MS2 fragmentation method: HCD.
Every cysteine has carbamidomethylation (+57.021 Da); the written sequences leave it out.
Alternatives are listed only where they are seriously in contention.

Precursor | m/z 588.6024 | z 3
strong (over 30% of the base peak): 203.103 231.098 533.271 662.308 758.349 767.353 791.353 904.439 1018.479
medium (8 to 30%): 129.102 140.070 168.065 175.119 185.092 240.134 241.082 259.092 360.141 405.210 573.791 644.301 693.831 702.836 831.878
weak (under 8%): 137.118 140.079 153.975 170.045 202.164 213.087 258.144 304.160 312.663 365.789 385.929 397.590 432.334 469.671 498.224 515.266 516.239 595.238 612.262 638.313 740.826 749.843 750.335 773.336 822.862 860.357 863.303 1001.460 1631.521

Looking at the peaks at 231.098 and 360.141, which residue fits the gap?
The residue mass of glutamate (E) is 129.043, which matches the gap of 129.043.

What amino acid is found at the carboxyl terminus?
R, arginine.

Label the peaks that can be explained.
ion	m/z
y1	175.119
a2	203.103
b2-H2O	213.087
b2	231.098
internal EK-H2O	240.134
internal EE-H2O	241.082
internal EK	258.144
internal EE	259.092
y2	304.160
b3	360.141
y3	405.210
y4-NH3	516.239
y4	533.271
y9 2+	573.791
y10 2+	638.313
y5-H2O	644.301
y5	662.308
y11-H2O 2+	693.831
y11 2+	702.836
y12-H2O 2+	758.349
y12 2+	767.353
y6-H2O	773.336
y6	791.353
y13-H2O 2+	822.862
y13 2+	831.878
b7	860.357
y7	904.439
y8-NH3	1001.460
y8	1018.479

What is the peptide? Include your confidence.
TEEEEKNLEEQTER
Estimated confidence: 99%
Next best: none

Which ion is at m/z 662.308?
The peak at m/z 662.308 is assigned to y5, which represents the last 5 residues (EQTER), charge 1+.